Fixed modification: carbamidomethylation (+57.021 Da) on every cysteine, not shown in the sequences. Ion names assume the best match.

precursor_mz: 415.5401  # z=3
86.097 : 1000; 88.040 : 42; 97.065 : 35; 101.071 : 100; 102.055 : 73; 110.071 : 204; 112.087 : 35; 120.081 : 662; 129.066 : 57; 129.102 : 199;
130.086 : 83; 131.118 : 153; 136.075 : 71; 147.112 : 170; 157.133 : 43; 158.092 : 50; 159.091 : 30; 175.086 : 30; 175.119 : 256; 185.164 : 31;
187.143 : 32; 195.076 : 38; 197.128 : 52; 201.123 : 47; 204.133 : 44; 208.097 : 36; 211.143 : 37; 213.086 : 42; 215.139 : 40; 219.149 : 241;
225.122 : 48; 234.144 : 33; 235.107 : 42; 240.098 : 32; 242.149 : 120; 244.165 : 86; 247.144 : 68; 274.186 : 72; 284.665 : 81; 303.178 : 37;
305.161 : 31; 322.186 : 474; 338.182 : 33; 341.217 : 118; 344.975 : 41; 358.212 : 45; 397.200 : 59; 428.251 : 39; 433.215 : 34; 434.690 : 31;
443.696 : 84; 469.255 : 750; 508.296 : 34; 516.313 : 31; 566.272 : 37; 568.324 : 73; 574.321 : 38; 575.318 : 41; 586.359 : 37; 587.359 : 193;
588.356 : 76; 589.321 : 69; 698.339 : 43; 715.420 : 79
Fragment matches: 120.08 (imm. F) | 110.07 (imm. H) | 129.10 (y1-H2O) | 147.11 (y1) | 341.22 (y3) | 101.07 (a1) | 244.17 (y2) | 443.70 (b7-H2O 2+) | 130.09 (y1-NH3) | 102.06 (imm. E) | 575.32 (y5) | 428.25 (y4) | 240.10 (b2-H2O)
Likeliest peptide: QEFQHFSPPK
Confidence: firm
Lower-ranked matches: n/a
Molecular formula: C58H81N15O16; Calculated mass: 1243.5986 Da; Intensity explained: 27%; Cleavages seen: 5 of 9; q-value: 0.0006; Protein: Protein Shroom4 (Shroom4, Q1W617); Residues: 1237-1246; Taxon: Mus musculus

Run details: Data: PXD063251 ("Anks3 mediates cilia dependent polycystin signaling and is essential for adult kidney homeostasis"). The sample comes from Mus musculus. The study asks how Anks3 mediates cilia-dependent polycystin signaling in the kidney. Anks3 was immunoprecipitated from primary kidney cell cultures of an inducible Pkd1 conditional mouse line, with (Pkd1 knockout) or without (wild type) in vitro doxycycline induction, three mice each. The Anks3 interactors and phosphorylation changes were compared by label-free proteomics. Recorded for this sample: strain: Pkd1 flox/flox; Pax8rtTA; TetOCre; material: primary kidney cell culture; extract: anti-Anks3 immunoprecipitate, 75 kDa gel band. The peptides result from digestion with trypsin. Data acquired on Q Exactive Plus.